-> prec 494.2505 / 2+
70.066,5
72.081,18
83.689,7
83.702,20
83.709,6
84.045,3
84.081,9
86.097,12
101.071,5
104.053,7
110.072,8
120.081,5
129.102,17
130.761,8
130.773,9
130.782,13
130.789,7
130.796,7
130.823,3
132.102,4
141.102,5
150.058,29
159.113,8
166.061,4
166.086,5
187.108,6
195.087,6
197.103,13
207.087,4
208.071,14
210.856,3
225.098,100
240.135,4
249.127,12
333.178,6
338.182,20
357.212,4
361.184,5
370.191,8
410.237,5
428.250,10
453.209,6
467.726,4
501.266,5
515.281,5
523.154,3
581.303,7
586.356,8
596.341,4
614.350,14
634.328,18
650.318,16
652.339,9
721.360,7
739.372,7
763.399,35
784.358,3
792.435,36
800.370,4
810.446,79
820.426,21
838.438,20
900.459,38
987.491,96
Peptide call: SHLDKASVM - 99%
Mods: none; Elemental formula: C41H70N12O14S; Calculated monoisotopic mass: 986.4855 Da; Precursor mass error: +0.9 ppm; Explained intensity: 71%; Bonds covered: 8 of 8; Source protein: Hypoxia-inducible factor 1-alpha (HIF1A, Q16665); Location: 52-60; Residues whose order the peaks leave open: none
Peak annotations:
225.098  b2
987.491  p
810.446  a8
900.459  y8
763.399  y7
150.058  y1
820.426  b8-H2O
338.182  b3
838.438  b8
634.328  b6-H2O
72.081  Imm-V
650.318  y6
197.103  a2
249.127  y2
86.097  Imm-L/I
428.250  int(LDKA)
84.081  Imm-K-NH3
652.339  b6
159.113  int(SV-CO)
110.072  Imm-H
370.191  b7^2+
739.372  b7
721.360  b7-H2O
581.303  b5
104.053  Imm-M
187.108  int(SV)
453.209  b4
361.184  b7-H2O^2+
207.087  b2-H2O
357.212  int(LDK)

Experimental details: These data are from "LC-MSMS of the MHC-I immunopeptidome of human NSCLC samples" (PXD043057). In terms of species, the sample is from Homo sapiens. Digestion enzyme: none used. These spectra were measured on orbitrap.